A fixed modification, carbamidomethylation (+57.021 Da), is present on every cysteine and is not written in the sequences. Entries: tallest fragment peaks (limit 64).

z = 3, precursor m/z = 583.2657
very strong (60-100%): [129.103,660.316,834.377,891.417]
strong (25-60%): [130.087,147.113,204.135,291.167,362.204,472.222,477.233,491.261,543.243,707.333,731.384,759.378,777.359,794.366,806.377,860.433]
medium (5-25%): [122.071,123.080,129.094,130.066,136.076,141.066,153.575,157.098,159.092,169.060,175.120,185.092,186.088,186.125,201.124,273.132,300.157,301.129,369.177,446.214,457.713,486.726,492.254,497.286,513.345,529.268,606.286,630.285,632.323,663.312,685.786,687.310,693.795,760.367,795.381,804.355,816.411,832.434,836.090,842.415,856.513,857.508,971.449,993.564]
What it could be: {"GATERDGFHNWN(deam)ASGK": 0.99}
Modified residues: deamidation on N12 | Bond coverage: 10 of 15 | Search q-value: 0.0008 | Protein: Putative Vitamin B12 transporter BtuB (NITMOv2_1830, A0A0K2GBC1) | Location: 222-237 | Protein's organism: Nitrospira moscoviensis | Observed mass: 1746.775 Da
Identified fragments:
| m/z | ion |
|---|---|
| 129.103 | y1-H2O+ |
| 130.087 | y1-NH3+ |
| 147.113 | y1+ |
| 159.092 | immonium W |
| 186.125 | y2-H2O+ |
| 204.135 | y2+ |
| 291.167 | y3+ |
| 362.204 | y4+ |
| 457.713 | y8++ |
| 477.233 | y5+ |
| 543.243 | b10++ |
| 630.285 | b6+ |
| 663.312 | y6+ |
| 687.310 | b7+ |
| 693.795 | b12++ |
| 777.359 | y7+ |
| 806.377 | a8+ |
| 834.377 | b8+ |
| 971.449 | b9+ |

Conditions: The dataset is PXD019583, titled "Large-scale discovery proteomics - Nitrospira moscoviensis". The biological material was derived from Nitrospira moscoviensis. Sample details: strain: M-1; genome: NZ_CP011801.1; material: cells; medium: NOB mineral salts medium with nitrite; setting: membrane bioreactor, steady state; extract: membrane protein fraction (DDM solubilised). Digestion was done with trypsin. Note that the instrument was Q Exactive.